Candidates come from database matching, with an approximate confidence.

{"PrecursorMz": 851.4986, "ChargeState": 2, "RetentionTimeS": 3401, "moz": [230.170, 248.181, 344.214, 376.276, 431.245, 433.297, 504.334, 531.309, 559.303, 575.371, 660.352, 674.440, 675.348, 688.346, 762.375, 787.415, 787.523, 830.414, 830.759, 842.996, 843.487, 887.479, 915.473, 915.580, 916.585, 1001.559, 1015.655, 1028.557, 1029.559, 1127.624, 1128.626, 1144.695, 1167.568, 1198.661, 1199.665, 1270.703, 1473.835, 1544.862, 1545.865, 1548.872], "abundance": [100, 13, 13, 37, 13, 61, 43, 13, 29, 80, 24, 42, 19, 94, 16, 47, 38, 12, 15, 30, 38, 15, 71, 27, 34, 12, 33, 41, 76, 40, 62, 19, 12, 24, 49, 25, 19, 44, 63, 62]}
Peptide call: (tmt)-GGSQEVQLVAAGK(tmt) (confidence 99%)
Modified residues: a TMT 6/10/11-plex tag on the N-terminus and a TMT 6/10/11-plex tag on K13 | Precursor mass error: -0.0 ppm | From protein: Fatty acid synthase (FASN, A0ABI7YDG3)
Assigned peaks: 230.17 cleaved tag, 344.21 b2+, 376.28 y1+, 431.25 b3+, 433.30 y2+, 504.33 y3+, 531.31 a4+, 559.30 b4+, 575.37 y4+, 660.35 a5+, 674.44 y5+, 688.35 b5+, 787.42 b6+, 787.52 y6+, 887.48 a7+, 915.47 b7+, 915.58 y7+, 1028.56 b8+, 1127.62 b9+, 1198.66 b10+

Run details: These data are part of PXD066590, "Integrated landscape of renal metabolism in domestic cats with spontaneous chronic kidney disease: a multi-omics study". Sample: Felis catus. Sample conditions: material: kidney medulla. Proteolysis was carried out with trypsin. Instrument for these spectra: Orbitrap Fusion Lumos.